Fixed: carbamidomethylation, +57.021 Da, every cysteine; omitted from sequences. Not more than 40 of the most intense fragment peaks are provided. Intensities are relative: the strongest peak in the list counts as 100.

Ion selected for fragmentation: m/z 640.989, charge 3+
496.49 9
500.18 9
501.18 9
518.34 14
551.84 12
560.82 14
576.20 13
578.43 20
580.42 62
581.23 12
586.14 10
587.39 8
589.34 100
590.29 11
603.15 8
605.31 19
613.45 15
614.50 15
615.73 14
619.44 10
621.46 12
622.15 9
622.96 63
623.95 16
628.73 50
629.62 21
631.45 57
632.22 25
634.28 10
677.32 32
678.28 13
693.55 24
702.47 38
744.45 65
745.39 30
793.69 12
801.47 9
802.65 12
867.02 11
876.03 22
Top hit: GLFSLILGEENATDDAQK (near certain)
Formula: C83H133N21O31
Monoisotopic mass: 1919.9476 Da
Marked peaks:
576.20: y5
677.32: y6
496.49: y9++
560.82: y10++
589.34: y11++
702.47: y13++
802.65: y15++
876.03: y16++
518.34: b5
631.45: b6
744.45: b7
801.47: b8
587.39: b11++
622.96: b12++
678.28: y6 M+1
745.39: b7 M+1

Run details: The protease here was trypsin. The data were collected using CID fragmentation. Fragment tolerance: 0.5 m/z.